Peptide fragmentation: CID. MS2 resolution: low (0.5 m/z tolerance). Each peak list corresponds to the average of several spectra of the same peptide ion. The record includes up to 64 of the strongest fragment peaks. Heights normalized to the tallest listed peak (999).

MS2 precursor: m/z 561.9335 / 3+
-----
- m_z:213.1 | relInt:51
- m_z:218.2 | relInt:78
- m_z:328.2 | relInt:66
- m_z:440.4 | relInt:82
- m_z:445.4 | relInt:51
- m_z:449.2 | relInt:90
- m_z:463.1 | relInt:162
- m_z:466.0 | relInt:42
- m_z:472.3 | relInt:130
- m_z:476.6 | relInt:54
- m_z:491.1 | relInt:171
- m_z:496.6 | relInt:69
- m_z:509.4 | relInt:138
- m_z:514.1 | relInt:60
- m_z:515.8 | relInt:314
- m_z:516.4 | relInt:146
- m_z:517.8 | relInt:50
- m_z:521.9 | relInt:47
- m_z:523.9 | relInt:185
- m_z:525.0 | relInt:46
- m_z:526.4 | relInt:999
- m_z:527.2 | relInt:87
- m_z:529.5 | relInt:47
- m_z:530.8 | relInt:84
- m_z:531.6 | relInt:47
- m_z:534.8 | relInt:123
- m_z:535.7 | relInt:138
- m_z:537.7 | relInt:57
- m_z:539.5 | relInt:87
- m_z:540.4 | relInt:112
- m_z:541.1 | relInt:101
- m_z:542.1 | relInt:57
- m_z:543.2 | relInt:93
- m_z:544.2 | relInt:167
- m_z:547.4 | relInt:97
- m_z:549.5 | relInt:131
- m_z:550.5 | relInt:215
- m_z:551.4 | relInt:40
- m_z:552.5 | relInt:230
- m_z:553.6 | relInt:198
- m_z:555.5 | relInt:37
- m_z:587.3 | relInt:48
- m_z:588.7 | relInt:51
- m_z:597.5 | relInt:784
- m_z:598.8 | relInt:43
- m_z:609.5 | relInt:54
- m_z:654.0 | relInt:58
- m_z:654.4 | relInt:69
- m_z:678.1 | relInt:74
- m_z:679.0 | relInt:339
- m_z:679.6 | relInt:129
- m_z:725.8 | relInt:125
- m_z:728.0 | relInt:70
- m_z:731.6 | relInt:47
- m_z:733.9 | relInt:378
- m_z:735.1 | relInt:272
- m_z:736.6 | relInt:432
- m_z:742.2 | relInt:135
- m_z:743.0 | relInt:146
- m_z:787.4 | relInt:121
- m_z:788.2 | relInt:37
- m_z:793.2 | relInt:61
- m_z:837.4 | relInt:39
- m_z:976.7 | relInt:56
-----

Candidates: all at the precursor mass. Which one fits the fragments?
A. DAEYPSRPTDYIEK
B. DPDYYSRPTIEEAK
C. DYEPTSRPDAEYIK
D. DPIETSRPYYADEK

DPDYYSRPTIEEAK (B). Counting the matched b and y ions gives 2 for A, 14 for B, 4 for C and 5 for D.

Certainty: very high
Annotated peaks:
  213.1 b2
  218.2 y2
  328.2 b3
  440.4 b7-H2O²⁺
  449.2 b7²⁺
  472.3 y8²⁺
  491.1 b4
  515.8 y9²⁺
  523.9 y13³⁺
  539.5 b9-H2O²⁺
  597.5 y10²⁺
  654.4 b5
  679.0 y11²⁺
  733.9 b12²⁺
  736.6 y12²⁺
  787.4 y7